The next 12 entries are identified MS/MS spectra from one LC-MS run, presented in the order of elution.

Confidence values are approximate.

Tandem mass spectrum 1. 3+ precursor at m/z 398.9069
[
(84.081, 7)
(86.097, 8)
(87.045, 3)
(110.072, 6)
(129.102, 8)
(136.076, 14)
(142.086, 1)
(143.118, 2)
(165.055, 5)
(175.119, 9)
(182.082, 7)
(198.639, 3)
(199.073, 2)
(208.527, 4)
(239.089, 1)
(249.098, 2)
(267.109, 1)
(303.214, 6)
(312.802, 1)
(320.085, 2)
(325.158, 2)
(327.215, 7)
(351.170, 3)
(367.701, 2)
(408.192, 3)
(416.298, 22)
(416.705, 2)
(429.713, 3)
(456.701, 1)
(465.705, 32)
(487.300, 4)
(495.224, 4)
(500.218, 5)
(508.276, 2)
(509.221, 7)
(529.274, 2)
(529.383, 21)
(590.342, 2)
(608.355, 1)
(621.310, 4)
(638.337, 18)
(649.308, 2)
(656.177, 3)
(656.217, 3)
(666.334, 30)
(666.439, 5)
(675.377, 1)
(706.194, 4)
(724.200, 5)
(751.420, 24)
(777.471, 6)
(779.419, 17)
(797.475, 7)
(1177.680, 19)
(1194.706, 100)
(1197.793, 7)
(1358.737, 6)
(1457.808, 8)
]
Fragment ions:
175.119  y1 +R
303.214  y2 +K
416.298  y3 +L
529.383  y4 +L
666.439  y5 +H
529.274  b4
666.334  b5 +H
779.419  b6 +L
777.471  y6-H2O
649.308  b5-NH3
325.158  b5-NH3^2
638.337  a5
751.420  a6
1194.706  p
84.081  imm K-NH3
86.097  imm L/I
110.072  imm H
Call: KRDEHLLKR
Confidence: high, 99%

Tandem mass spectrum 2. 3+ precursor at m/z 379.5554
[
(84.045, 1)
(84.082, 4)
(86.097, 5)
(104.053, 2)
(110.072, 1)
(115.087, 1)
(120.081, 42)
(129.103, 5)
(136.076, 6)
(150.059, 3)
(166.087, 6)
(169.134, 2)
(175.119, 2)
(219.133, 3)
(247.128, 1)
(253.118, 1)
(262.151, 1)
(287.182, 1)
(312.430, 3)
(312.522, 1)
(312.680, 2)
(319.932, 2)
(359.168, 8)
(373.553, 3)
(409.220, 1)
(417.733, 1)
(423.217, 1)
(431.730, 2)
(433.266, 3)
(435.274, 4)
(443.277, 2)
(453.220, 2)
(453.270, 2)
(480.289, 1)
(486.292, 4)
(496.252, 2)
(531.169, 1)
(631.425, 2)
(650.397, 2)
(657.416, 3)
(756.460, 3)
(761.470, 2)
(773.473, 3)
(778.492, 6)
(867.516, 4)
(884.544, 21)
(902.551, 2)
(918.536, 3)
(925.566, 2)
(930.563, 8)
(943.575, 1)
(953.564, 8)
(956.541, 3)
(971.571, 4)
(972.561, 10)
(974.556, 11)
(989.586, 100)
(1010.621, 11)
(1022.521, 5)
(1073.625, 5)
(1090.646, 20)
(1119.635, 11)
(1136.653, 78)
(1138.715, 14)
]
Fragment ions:
166.087  y1 +F
253.118  y2 +S
650.397  y5 +LRK
778.492  y6 +K
359.168  b3 +SRD
884.544  b7
971.571  b8 +S
486.292  b8^2
761.470  y6-NH3
867.516  b7-NH3
953.564  b8-H2O
943.575  a8
373.553  p-H2O^3
1136.653  p
84.082  imm K-NH3
86.097  imm L/I
120.081  imm F
Call: SRDKLRKSF
Confidence: high, 99%

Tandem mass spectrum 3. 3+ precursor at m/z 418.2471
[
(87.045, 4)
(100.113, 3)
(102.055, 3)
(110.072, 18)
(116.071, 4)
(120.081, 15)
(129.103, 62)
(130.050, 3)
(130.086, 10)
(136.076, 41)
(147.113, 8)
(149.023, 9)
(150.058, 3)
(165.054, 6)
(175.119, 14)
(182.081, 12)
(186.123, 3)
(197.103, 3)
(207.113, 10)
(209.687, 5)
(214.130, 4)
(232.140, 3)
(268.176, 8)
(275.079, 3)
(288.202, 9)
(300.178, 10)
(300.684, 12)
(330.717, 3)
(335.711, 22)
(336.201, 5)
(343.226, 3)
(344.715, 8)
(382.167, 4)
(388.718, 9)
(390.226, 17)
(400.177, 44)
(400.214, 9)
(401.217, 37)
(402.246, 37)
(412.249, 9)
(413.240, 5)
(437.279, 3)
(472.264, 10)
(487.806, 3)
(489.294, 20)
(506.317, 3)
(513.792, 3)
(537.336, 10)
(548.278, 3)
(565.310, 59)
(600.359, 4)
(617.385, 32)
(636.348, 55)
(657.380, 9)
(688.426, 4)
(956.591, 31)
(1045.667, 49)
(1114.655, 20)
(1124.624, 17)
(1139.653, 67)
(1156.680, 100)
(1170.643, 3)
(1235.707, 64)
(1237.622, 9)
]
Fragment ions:
175.119  y1 +R
288.202  y2 +L
402.246  y3 +N
565.310  y4 +Y
636.348  y5 +A
1124.624  y9
489.294  b4
617.385  b5 +K
688.426  b6 +A
344.715  b6^2
548.278  y4-NH3
268.176  b2-NH3
472.264  b4-NH3
600.359  b5-NH3
300.684  b5-NH3^2
335.711  b6-H2O^2
336.201  b6-NH3^2
412.249  p-H2O^3
120.081  imm F
136.076  imm Y
Call: KRFGKAYNLR
Confidence: high, 99%

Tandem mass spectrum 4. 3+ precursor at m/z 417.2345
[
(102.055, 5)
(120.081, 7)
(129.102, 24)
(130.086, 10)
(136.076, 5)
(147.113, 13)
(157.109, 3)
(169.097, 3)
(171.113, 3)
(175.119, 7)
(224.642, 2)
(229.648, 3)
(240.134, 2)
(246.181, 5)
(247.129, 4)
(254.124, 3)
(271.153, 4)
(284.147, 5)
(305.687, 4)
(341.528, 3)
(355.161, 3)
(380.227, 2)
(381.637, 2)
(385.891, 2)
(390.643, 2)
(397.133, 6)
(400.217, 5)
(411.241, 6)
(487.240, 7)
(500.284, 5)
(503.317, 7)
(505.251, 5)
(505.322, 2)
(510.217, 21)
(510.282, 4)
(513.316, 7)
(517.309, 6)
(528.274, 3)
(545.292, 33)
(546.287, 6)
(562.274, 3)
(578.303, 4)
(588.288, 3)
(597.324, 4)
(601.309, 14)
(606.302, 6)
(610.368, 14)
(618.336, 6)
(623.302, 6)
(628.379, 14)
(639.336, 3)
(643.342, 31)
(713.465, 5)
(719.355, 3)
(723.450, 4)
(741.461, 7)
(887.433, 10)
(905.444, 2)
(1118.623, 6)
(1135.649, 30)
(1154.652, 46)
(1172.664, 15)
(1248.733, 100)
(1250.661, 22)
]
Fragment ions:
147.113  y1 +K
246.181  y2 +V
618.336  b5
905.444  b8 +EGT
129.102  y1-H2O
130.086  y1-NH3
601.309  b5-NH3
887.433  b8-H2O
102.055  imm E
120.081  imm F
Call: KRFADEGTVVK
Confidence: fairly high, 90%

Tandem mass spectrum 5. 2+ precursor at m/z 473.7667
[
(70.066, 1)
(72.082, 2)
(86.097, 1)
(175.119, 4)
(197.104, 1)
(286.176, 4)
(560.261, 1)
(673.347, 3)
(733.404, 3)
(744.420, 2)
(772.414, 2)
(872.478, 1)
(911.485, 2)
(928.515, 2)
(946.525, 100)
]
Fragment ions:
175.119  y1 +R
733.404  y7
560.261  b6
673.347  b7 +L
772.414  b8 +V
872.478  y8-NH3
197.104  b2-NH3
744.420  a8
946.525  p
72.082  imm V
86.097  imm L/I
Call: GRCGSVLVR
Confidence: fairly high, 90%

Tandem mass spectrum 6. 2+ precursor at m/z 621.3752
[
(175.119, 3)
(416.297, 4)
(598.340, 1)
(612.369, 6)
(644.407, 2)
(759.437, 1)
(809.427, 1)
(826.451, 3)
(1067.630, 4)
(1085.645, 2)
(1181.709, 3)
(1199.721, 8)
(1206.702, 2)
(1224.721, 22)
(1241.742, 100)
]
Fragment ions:
175.119  y1 +R
416.297  y3 +LK
644.407  y5 +ID
759.437  y6 +D
598.340  b5
826.451  b7 +ID
1067.630  b9 +LK
809.427  b7-NH3
612.369  p-H2O^2
1241.742  p
Call: GRIRDIDLKR
Confidence: fairly high, 90%

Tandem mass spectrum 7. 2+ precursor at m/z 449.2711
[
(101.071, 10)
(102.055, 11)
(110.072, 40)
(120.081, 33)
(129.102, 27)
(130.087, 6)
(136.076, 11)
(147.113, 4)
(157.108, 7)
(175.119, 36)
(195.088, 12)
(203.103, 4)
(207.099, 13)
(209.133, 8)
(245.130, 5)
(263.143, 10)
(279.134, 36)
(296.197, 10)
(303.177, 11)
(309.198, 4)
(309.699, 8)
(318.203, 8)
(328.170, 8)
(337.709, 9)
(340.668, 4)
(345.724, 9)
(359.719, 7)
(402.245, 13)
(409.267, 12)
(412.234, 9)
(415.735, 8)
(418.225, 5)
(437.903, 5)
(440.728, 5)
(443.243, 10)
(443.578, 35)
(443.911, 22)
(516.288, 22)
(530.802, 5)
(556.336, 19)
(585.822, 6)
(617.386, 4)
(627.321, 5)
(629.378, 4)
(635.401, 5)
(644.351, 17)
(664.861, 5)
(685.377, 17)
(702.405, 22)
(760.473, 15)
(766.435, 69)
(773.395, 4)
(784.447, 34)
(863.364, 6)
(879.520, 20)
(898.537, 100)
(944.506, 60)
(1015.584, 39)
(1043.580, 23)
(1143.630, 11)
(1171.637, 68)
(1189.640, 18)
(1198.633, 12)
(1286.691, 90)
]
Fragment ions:
263.143  y2 +MI
760.473  y7
195.088  b2 +HG
635.401  b6
318.203  b6^2
766.435  b7 +M
245.130  y2-H2O
617.386  b6-H2O
309.198  b6-H2O^2
110.072  imm H
Call: HGKIKAMI
Confidence: fairly high, 85%
Lower-ranked matches: something unlisted - very low, 15%
Likely co-fragmented peptide: RRLFEQNVQR (3+), giving y1 175.119, y2 303.177, y3 402.245, y4 516.288, y5 644.351, b5 702.405, y6 773.395, b7 944.506, b8 1043.580, b9 1171.637, y9 1189.640

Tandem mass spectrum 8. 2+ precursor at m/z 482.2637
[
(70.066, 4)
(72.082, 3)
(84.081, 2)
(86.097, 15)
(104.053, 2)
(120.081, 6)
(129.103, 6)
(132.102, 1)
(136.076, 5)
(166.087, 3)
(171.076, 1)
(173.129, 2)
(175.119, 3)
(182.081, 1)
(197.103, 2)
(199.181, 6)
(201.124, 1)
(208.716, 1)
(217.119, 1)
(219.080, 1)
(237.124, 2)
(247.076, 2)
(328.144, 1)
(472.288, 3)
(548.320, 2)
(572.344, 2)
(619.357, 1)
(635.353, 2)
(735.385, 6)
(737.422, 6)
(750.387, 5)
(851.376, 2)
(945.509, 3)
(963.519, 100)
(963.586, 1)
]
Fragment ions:
175.119  y1 +R
472.288  y4 +PIS
619.357  y5 +F
750.387  y6 +M
197.103  b2-NH3
328.144  b3-NH3
963.519  p
70.066  imm P
86.097  imm L/I
104.053  imm M
120.081  imm F
Call: GRMFPISR
Confidence: high, 99%

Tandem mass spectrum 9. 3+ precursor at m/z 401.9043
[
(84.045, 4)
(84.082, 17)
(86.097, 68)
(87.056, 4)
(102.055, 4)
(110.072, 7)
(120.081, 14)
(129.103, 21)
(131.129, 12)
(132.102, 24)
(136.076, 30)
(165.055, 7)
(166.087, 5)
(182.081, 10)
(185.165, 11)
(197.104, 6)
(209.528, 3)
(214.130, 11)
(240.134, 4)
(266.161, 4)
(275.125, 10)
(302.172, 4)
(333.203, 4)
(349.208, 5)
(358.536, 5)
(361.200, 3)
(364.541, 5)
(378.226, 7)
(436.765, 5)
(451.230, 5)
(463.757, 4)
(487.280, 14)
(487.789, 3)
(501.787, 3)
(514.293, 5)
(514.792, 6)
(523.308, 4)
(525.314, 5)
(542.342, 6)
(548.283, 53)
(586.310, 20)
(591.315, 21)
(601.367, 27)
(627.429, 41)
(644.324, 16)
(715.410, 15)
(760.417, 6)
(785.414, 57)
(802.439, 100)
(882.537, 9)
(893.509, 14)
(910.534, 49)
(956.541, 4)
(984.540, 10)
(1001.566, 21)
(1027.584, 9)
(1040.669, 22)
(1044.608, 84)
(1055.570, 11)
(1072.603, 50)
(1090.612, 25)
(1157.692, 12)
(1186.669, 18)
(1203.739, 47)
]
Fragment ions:
132.102  y1 +L
601.367  y5
715.410  y6 +N
214.130  b2 +GR
361.200  b3 +F
302.172  b5^2 +KN
436.765  b7^2 +LR
1001.566  b8 +E
1072.603  b9 +A
349.208  y6-H2O^2
487.280  y8-NH3^2
197.104  b2-NH3
586.310  b5-NH3
984.540  b8-NH3
1055.570  b9-NH3
333.203  a3
1044.608  a9
84.045  imm E-H2O
84.082  imm K-NH3
86.097  imm L/I
87.056  imm N
102.055  imm E
120.081  imm F
Call: GRFKNLREAL
Confidence: high, 99%

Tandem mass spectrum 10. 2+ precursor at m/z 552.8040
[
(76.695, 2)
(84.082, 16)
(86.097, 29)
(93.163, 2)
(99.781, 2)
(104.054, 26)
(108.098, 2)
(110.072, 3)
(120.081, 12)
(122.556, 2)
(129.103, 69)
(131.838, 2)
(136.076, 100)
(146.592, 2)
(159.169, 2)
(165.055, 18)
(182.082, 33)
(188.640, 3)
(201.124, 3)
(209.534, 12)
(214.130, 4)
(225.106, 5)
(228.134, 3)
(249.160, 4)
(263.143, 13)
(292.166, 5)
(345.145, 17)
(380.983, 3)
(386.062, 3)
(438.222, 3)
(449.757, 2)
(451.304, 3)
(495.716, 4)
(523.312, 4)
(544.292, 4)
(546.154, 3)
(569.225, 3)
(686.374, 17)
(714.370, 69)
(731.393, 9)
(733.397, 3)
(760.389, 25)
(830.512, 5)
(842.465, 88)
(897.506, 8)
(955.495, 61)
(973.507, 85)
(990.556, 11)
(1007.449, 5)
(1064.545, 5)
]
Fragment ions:
263.143  y2 +ML
214.130  b2 +GR
438.222  b4 +HS
714.370  b6 +LY
842.465  b7 +K
973.507  b8 +M
955.495  b8-H2O
686.374  a6
544.292  p-NH3^2
201.124  internal SL
292.166  internal YK
84.082  imm K-NH3
86.097  imm L/I
104.054  imm M
110.072  imm H
136.076  imm Y
Call: GRHSLYKML
Confidence: fairly high, 90%

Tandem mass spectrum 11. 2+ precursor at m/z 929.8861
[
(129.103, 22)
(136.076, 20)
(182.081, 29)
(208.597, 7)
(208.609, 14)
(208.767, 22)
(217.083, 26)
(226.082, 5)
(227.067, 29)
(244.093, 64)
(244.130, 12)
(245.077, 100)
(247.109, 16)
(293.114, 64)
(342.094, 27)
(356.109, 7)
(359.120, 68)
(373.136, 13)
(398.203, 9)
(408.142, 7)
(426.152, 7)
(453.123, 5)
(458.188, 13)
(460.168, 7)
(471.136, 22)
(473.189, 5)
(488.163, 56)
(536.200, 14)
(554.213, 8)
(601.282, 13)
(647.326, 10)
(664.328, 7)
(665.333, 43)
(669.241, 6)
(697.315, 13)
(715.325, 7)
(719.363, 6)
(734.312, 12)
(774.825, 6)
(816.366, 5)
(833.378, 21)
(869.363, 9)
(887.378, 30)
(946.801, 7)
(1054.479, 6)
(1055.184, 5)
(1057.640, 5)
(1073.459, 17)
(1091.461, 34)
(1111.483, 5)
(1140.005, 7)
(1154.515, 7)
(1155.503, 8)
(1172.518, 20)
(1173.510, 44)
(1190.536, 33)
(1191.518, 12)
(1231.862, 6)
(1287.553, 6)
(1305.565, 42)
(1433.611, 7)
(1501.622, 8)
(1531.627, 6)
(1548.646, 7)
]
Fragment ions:
182.081  y1 +Y
426.152  y3 +DE
554.213  y4 +Q
669.241  y5 +D
1501.622  y13
245.077  b2 +ED
473.189  b4 +ID
601.282  b5 +K
715.325  b6 +N
887.378  b8 +GD
1091.461  b10 +GF
1190.536  b11 +V
1305.565  b12 +D
1433.611  b13 +Q
1548.646  b14 +D
774.825  b14^2
293.114  y2-H2O
408.142  y3-H2O
536.200  y4-H2O
227.067  b2-H2O
697.315  b6-H2O
869.363  b8-H2O
1073.459  b10-H2O
1172.518  b11-H2O
1173.510  b11-NH3
1287.553  b12-H2O
1531.627  b14-NH3
217.083  a2
244.093  internal DQ
244.130  internal DK
359.120  internal DQD
373.136  internal QDE
458.188  internal VDQD
488.163  internal DQDE
136.076  imm Y
Call: EDIDKNGDGFVDQDEY
Confidence: high, 99%

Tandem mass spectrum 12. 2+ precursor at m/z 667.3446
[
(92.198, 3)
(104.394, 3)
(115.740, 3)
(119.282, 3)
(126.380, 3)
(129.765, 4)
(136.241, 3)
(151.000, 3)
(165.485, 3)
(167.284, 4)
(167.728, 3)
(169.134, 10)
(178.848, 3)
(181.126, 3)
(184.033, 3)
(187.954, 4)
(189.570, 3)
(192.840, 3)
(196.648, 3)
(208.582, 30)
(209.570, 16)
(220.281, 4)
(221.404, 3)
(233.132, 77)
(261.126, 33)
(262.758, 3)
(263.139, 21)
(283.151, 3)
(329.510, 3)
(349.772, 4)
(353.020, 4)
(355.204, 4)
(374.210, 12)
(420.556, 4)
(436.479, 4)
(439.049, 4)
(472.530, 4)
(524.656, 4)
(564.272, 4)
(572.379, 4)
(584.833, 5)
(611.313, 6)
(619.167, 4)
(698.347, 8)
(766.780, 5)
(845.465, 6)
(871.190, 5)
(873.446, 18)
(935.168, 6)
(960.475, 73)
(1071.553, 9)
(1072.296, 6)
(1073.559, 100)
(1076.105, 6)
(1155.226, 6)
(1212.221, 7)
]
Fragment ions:
263.139  y2 +PF
873.446  y7
960.475  y8 +S
1073.559  y9 +I
261.126  b2 +M(ox)I
374.210  b3 +I
1071.553  b9
233.132  a2
611.313  internal PERLD
Call: M(ox)IISPERLDPF
Confidence: fairly high, 90%

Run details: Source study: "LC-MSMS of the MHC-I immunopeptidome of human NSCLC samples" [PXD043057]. Sample from Homo sapiens. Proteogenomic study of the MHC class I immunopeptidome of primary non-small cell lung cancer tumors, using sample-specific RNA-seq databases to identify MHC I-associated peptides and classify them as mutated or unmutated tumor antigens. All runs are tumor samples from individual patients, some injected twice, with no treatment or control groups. The sample: material: lung tumor tissue; clinical group: non-small cell lung carcinoma; extract: MHC class I immunoprecipitation (W6/32), eluted peptides. No digest: the peptides were measured without adding a protease. Run on orbitrap.